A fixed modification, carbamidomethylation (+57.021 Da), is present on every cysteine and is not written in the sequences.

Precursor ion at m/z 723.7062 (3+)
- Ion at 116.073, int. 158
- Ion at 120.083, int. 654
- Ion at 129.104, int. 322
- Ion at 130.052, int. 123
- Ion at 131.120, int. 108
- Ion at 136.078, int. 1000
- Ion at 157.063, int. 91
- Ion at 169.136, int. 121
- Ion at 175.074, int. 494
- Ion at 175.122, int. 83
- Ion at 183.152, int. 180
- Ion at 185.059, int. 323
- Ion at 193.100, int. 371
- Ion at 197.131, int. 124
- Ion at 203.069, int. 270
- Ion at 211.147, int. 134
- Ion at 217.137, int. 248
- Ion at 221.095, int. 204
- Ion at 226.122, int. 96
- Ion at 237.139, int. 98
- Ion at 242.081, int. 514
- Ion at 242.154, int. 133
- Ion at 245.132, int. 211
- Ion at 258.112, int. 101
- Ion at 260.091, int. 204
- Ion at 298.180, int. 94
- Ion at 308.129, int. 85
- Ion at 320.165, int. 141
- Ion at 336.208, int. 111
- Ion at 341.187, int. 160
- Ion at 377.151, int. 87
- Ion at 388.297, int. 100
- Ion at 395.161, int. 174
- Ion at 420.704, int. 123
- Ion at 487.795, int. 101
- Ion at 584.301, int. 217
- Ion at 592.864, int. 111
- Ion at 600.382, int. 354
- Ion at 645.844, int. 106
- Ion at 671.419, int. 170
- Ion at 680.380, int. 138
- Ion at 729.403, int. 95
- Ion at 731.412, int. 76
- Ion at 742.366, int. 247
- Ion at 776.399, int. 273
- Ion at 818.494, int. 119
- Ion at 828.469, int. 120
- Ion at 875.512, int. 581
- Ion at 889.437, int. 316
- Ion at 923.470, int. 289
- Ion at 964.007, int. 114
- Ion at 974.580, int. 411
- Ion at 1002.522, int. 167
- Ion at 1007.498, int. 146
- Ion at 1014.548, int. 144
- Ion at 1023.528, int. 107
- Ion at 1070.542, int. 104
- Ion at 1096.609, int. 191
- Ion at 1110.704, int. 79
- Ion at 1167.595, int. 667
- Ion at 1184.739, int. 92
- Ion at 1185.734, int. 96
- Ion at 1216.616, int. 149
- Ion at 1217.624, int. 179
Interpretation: AAMKDPQFIPFFGSSELQR, 90%
Mods: none | Molecular formula: C99H149N25O28S | Monoisotopic mass: 2168.0725 Da | Mass error: +11.2 ppm | Cleavages seen: 7 of 18 | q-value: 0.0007 | Protein match: Protein DltD (dltD, A0A291KH91) | Position in protein: 57-75 | Precursor neutral mass: 2168.097 Da
Peak assignments:
  120.083 F immonium
  175.122 y1
  193.100 b4-NH3^2
  341.187 int. KDP
  584.301 y10^2
  742.366 b7
  776.399 y7
  889.437 b8
  923.470 y8
  1002.522 b9
  1070.542 y9
  1167.595 y10

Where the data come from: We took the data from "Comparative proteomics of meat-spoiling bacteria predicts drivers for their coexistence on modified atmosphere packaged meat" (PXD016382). Conditions of this sample: material: bacterial cells; medium: meat simulation medium; time: exponential growth phase. Peptides were generated by digestion with trypsin. Measured on Q Exactive HF-X (HCD).